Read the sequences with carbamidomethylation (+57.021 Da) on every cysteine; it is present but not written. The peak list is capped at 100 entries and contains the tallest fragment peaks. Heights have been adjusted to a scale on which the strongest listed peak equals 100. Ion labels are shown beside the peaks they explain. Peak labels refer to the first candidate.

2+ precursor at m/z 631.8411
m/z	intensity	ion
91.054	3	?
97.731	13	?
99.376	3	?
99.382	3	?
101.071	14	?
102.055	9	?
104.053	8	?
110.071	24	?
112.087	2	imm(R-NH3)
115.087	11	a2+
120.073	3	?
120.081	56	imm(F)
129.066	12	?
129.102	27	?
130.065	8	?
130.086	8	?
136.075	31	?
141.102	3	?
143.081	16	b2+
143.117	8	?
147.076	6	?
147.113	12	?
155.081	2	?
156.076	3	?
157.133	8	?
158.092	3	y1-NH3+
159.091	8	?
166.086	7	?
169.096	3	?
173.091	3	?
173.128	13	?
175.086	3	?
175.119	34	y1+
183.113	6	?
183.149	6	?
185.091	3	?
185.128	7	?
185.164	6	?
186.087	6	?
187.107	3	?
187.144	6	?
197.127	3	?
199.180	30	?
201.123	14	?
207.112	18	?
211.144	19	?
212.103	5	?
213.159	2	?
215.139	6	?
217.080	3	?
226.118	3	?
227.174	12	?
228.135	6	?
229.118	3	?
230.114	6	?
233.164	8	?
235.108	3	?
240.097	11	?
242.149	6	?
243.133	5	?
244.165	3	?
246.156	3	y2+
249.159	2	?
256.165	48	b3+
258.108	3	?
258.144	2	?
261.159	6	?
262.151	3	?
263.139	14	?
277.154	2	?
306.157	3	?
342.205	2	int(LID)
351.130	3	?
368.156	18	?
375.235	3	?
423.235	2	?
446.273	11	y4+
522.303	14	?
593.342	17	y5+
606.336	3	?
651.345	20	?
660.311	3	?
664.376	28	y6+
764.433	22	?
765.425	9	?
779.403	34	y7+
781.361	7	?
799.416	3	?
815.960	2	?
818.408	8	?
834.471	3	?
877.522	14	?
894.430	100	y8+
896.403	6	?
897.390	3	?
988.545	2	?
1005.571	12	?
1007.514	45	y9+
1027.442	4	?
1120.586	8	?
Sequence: AALIDDAFSLAR [very high, 99%]
Mods: none | Molecular formula: C56H91N15O18 | Calculated monoisotopic mass: 1261.6667 Da | Mass error: +0.8 ppm | Bond coverage: 9 of 11 | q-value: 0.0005 | Protein match: Thyrotropin-releasing hormone-degrading ectoenzyme (Trhde, Q8K093) | Location: 760-771 | Species: Mus musculus | Order taken from the database: S9-L10

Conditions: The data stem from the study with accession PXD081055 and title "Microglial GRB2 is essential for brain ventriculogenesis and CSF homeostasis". The analysed material came from Mus musculus. Sample details: material: whole brain; genotype: microglia-specific Grb2 knockout (Cx3cr1-Cre Grb2 fl/fl); health: hydrocephalus. Digested with trypsin. The peptide ions were fragmented by HCD; the mass spectrometer was Q Exactive Plus.